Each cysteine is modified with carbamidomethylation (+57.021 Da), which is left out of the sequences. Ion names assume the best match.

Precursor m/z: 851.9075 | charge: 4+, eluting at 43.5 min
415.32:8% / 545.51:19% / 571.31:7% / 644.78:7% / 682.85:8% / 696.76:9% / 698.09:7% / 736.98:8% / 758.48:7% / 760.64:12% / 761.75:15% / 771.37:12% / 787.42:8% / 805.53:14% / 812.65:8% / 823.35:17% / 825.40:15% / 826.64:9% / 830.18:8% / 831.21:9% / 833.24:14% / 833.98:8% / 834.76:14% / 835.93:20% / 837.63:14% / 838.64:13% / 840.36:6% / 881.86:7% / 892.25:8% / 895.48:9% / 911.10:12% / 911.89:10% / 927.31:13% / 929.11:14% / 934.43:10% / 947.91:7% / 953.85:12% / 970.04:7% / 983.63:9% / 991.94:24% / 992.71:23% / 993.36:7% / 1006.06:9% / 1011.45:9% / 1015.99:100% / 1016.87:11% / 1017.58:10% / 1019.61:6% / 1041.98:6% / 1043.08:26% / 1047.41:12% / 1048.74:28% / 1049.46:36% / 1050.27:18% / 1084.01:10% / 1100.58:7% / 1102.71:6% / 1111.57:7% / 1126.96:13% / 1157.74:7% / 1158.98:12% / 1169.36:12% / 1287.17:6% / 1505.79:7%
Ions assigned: no assignments
Best candidate: none found

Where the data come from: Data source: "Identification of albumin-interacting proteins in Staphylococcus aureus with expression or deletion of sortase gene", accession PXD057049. The origin of the sample is Staphylococcus aureus. Digestion enzyme: trypsin. Spectra from LTQ Orbitrap Elite, fragmentation method CID. Fragments were measured at unit resolution, so match them within 0.5 m/z.